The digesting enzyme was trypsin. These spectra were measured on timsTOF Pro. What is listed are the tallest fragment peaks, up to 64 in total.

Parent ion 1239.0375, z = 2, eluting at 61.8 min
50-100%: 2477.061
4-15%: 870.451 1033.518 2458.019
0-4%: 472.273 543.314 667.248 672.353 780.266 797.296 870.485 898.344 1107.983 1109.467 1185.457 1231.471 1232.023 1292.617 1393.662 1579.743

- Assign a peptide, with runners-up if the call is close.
  VYC[+57.0215]NMETGETC[+57.0215]VYPTEADIPK
P(correct): 0.99

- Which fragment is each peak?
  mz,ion
472.273,y(4)
543.314,y(5)
672.353,y(6)
870.451,y(8)
1033.518,y(9)
1292.617,y(11)
1393.662,y(12)
1579.743,y(14)
1107.983,y(19)++
797.296,b(6)
898.344,b(7)
1185.457,b(10)
780.266,b(6)-NH3
2477.061,prec

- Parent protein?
  Collagen 1a1 (col1a1, A0A8C7R226, Oncorhynchus mykiss), residues 1274 to 1294; the same sequence is also encoded elsewhere (other genes: 3).

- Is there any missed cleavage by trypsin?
  Zero.

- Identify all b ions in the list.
  b6, b7 and b10.